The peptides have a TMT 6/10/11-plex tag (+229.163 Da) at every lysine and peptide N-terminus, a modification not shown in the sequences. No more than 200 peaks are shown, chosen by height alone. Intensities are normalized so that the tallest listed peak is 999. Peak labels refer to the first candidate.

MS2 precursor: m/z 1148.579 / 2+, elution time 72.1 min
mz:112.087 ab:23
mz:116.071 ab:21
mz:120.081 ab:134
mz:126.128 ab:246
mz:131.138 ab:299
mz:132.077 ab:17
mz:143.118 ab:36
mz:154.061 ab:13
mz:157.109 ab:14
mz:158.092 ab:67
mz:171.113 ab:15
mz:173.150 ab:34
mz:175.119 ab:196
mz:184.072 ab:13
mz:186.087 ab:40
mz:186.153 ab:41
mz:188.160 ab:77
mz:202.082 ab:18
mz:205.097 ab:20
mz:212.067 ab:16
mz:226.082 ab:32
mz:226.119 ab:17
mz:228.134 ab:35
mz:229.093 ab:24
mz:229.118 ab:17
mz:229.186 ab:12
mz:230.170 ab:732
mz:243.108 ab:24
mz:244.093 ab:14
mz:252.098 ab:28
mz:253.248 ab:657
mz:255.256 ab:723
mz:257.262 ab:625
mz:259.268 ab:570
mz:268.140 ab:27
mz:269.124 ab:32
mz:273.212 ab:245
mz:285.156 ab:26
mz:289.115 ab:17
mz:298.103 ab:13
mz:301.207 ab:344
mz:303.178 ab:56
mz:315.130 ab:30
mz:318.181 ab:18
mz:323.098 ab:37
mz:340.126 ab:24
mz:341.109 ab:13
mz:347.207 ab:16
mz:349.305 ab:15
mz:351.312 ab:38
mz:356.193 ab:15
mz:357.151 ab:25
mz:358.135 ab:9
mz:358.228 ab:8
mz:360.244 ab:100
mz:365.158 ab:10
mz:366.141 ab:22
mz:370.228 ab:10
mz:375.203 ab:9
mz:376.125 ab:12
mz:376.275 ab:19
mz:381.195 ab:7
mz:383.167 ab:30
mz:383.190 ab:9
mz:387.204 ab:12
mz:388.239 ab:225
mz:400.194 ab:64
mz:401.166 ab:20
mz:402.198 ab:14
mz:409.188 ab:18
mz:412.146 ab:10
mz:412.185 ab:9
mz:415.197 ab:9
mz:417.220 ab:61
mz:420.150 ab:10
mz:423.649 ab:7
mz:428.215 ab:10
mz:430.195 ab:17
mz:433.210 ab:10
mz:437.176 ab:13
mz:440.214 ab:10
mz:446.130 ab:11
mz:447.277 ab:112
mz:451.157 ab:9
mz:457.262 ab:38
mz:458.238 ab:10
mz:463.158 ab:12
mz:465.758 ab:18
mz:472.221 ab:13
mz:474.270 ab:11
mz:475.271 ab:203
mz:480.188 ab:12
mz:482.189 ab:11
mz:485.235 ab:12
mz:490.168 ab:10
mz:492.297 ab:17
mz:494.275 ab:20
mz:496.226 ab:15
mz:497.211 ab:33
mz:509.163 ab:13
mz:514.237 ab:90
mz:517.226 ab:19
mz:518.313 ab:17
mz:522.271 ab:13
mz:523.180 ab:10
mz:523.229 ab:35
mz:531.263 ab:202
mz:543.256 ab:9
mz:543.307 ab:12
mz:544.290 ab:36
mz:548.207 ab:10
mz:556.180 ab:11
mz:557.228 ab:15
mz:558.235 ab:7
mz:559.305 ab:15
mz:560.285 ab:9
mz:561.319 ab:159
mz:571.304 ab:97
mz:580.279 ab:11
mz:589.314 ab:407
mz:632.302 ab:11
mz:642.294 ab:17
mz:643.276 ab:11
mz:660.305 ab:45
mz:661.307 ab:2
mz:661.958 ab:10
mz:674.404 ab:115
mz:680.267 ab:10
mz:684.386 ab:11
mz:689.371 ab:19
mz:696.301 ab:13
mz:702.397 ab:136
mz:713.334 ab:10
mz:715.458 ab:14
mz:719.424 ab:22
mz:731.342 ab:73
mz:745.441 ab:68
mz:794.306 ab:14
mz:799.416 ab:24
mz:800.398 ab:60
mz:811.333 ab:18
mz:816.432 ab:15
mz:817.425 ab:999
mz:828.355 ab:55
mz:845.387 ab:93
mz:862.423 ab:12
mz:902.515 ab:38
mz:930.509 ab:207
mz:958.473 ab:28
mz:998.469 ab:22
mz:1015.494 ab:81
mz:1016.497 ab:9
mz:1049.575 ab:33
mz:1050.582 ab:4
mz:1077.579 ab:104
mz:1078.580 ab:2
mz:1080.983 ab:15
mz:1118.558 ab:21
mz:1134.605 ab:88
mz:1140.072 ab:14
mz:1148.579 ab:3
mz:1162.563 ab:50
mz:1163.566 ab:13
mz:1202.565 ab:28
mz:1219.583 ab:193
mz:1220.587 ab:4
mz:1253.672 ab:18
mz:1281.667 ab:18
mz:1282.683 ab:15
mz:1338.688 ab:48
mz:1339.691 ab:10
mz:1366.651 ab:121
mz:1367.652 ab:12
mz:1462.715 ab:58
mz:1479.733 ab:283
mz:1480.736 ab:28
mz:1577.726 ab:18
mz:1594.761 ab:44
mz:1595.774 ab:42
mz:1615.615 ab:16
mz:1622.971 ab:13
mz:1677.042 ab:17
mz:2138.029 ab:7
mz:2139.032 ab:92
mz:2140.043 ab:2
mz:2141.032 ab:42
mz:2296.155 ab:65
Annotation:
175.119	y1
303.178	y2
417.220	y3
531.263	y4
660.305	y5
731.342	y6
845.387	y7
958.473	y8
1015.494	y9
1162.563	y10
1219.583	y11
1366.651	y12
1479.733	y13
1594.761	y14
301.207	b1
388.239	b2
475.271	b3
589.314	b4
702.397	b5
817.425	b6
930.509	b7
1077.579	b8
1134.605	b9
1281.667	b10
1338.688	b11
157.109	y1-H2O
158.092	y1-NH3
400.194	y3-NH3
514.237	y4-NH3
642.294	y5-H2O
643.276	y5-NH3
713.334	y6-H2O
828.355	y7-NH3
1202.565	y11-NH3
1462.715	y13-NH3
1577.726	y14-NH3
370.228	b2-H2O
457.262	b3-H2O
571.304	b4-H2O
684.386	b5-H2O
799.416	b6-H2O
800.398	b6-NH3
273.212	a1
360.244	a2
447.277	a3
561.319	a4
674.404	a5
902.515	a7
1253.672	a10
1140.072	parent-NH3^2+
1148.579	parent^2+
2296.155	parent
143.118	internal-GI-CO
171.113	internal-GI
184.072	internal-SN-H2O
186.087	internal-NA
202.082	internal-SN
205.097	internal-FG
226.082	internal-EN-H2O
228.134	internal-NL
229.093	internal-NN
229.118	internal-LD
243.108	internal-NQ
244.093	internal-EN
285.156	internal-GIN
289.115	internal-SSN
315.130	internal-NAE
318.181	internal-LFG
340.126	internal-ENN-H2O
356.193	internal-GINA
357.151	internal-NNQ
358.135	internal-ENN
375.203	internal-GFGI
402.198	internal-SSNL
409.188	internal-FGFG
428.215	internal-INAE
430.195	internal-SNLD
433.210	internal-DLFG
112.087	immonium R-NH3
120.081	immonium F
230.170	whole tag
126.128	reporter
131.138	reporter
661.307	y5 isotope
1016.497	y9 isotope
1078.580	b8 isotope
1163.566	y10 isotope
1220.587	y11 isotope
1339.691	b11 isotope
1367.652	y12 isotope
1480.736	y13 isotope
1595.774	y14 isotope
Putative peptide: ASSNLDLFGFGINAENNQR
Confidence in the match: 99%
Calculated mass: 2295.1447 Da
Cleavages seen: 18 of 18
Measured neutral mass: 2295.143 Da
Order not shown by the fragments: none

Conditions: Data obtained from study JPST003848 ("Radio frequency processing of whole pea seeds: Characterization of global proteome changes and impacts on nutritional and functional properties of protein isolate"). Derived from Lathyrus oleraceus subsp. oleraceus. Experimental condition: material: seed protein isolate. Digestion: trypsin. These spectra were measured on Q Exactive.